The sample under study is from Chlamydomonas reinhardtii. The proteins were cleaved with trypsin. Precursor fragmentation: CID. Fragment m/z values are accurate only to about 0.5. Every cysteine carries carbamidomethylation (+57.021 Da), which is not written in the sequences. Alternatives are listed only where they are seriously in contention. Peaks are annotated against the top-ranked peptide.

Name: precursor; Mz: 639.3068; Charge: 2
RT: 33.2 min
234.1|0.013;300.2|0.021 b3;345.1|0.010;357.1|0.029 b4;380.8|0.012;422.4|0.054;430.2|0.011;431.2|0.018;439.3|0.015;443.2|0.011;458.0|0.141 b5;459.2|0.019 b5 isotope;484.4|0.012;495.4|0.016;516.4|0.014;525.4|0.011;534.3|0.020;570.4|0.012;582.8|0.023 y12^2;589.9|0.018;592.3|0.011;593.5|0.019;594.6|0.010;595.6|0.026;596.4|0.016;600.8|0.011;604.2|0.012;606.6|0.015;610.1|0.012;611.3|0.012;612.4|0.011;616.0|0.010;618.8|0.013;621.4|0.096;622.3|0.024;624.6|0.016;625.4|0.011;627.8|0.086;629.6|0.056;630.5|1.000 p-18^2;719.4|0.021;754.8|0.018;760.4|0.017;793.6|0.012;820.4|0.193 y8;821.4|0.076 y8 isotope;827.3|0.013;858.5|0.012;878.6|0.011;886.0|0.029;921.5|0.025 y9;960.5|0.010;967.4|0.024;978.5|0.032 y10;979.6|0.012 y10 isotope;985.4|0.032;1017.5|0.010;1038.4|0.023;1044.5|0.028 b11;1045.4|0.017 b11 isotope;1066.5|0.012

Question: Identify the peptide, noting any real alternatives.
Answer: (ac)-ADAGTPMTTGVSK (prob. 0.99)